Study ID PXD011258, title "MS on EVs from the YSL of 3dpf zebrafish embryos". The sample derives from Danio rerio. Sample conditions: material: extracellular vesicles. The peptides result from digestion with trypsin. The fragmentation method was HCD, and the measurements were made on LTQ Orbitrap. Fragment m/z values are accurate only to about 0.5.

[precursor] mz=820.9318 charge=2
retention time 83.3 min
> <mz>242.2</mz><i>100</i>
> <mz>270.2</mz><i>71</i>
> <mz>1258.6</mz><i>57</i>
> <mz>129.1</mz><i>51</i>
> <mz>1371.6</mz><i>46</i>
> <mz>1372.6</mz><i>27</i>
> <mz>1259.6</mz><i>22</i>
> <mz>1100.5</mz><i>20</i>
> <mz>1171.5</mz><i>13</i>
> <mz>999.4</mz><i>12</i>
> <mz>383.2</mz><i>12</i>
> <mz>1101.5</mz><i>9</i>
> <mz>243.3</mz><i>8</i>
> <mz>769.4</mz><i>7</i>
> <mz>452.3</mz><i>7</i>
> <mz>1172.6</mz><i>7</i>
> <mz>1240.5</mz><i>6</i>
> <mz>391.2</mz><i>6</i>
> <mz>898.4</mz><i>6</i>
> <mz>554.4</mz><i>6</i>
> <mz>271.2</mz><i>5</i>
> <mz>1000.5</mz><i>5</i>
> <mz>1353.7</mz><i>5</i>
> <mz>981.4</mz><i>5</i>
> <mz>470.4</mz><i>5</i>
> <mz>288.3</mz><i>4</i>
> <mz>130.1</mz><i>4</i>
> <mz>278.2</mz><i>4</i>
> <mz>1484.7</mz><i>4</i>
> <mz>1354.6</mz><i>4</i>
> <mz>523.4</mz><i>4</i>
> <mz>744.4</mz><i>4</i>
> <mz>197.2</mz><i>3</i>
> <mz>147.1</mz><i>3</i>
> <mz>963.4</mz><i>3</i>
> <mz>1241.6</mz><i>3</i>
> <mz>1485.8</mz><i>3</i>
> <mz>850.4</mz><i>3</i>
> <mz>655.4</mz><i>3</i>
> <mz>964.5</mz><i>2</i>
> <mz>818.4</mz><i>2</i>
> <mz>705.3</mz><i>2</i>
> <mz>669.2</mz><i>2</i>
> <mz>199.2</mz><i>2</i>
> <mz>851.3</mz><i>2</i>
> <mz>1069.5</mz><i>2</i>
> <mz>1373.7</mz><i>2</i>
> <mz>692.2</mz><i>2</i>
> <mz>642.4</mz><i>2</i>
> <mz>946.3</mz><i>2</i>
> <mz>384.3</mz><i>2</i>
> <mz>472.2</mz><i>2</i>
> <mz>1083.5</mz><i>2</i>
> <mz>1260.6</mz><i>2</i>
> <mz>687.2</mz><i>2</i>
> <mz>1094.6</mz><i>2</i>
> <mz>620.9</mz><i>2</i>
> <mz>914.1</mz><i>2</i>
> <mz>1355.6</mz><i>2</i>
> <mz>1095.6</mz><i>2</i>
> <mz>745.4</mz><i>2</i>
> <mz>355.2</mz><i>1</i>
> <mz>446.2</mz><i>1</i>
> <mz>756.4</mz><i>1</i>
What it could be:
  (cam)-VLISATTENTYLMK 75%
  something else 25%
Interpreted peaks:
y1 147.1
y2 278.2
y3 391.2
y4 554.4
y5 655.4
y6 769.4
y7 898.4
y8 999.4
y9 1100.5
y10 1171.5
y11 1258.6
y12 1371.6
y13 1484.7
b2 270.2
b3 383.2
b4 470.4
b6 642.4
y8-H2O 981.4
y11-H2O 1240.5
y12-H2O 1353.7
b4-H2O 452.3
b5-H2O 523.4
b10-H2O 1069.5
a1 129.1
a2 242.2
a3 355.2
b3 isotope 384.3
y8 isotope 1000.5
y9 isotope 1101.5
y10 isotope 1172.6
y11 isotope 1259.6
y12 isotope 1372.6
y13 isotope 1485.8